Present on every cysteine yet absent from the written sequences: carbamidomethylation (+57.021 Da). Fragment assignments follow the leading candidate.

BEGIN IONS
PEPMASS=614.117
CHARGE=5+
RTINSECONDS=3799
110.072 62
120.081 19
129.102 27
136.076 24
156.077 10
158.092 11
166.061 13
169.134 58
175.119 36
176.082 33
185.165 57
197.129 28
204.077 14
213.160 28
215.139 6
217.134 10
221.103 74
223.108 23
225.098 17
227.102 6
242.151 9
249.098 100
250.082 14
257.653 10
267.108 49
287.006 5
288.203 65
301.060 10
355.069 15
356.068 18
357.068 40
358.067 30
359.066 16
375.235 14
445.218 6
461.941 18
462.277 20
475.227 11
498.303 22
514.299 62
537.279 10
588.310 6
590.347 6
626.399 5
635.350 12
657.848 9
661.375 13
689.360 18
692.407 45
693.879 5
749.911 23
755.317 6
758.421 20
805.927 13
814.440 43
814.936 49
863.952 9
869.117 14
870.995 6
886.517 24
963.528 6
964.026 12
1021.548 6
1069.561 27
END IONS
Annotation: 175.12 y1 +R | 288.20 y2 +L | 514.30 y4 +PE | 257.65 y4^2 | 661.38 y5 +F | 758.42 y6 +P | 886.52 y7 +K | 692.41 y11^2 | 461.94 y11^3 | 749.91 y12^2 +D | 814.44 y13^2 +E | 871.00 y14^2 +L | 963.53 y16^2 +NA | 1069.56 y18^2 +PD | 588.31 y25^5 | 267.11 b2 +EH | 158.09 y1-NH3 | 805.93 y13-NH3^2 | 249.10 b2-H2O | 445.22 b4-H2O | 169.13 internal-PV-CO | 185.17 internal-VI-CO | 197.13 internal-PV | 213.16 internal-VI | 225.10 internal-SH | 227.10 internal-PE | 498.30 internal-DLRL | 110.07 imm(H) | 120.08 imm(F) | 462.28 y11^3 M+1 | 814.94 y13^2 M+1 | 964.03 y16^2 M+1
Proposed sequence: EHPVIESHPDNALEDLRLDKPFPELR (99%)
PTMs: none
Formula: C136H212N38O43
Calculated mass: 3065.5570 Da
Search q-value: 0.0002
Order taken from the database: P3-H8, P9-D10, N11-A12, L16-D19, P23-E24

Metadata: The origin of the sample is Homo sapiens. Recorded for this sample: strain: HEK293T; material: cells; genotype: control shRNA; extract: anti-FLAG immunoprecipitation. Enzyme: trypsin. Fragmentation by HCD; spectra measured on Q Exactive.